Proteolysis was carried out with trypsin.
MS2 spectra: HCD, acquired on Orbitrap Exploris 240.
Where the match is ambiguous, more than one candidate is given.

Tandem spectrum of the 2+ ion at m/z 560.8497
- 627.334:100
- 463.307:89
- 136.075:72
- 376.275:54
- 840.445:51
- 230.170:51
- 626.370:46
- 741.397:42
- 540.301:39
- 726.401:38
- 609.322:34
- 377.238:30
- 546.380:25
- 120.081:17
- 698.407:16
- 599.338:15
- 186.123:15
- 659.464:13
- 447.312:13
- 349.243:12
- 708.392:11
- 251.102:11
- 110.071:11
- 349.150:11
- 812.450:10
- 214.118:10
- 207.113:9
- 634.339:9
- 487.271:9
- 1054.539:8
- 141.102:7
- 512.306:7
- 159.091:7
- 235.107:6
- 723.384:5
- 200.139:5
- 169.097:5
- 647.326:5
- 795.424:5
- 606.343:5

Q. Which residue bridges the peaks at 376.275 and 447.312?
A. The separation is 71.037, consistent with alanine (A) at residue mass 71.037.

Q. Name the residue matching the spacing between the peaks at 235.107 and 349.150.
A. The gap comes to 114.043. The residue that fits is asparagine (N), residue mass 114.043.

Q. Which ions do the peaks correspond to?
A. [(376.28, "y1 +K(tmt)"), (447.31, "y2 +A"), (546.38, "y3 +V"), (659.46, "y4 +I"), (235.11, "b2 +SF"), (349.15, "b3 +N"), (207.11, "a2"), (120.08, "imm(F)"), (230.17, "intact tag")]

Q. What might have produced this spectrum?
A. SFNLIVAK(tmt), probability 0.99

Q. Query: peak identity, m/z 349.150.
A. m/z 349.150 is identified as b3, representing the first 3 residues (SFN), charge 1+.

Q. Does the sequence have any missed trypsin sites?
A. Missed sites: 0.

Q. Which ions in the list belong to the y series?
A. y1, y2, y3 and y4.

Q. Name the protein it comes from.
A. Carnitine O-palmitoyltransferase 2, mitochondrial (Cpt2, P52825), residues 355 to 362.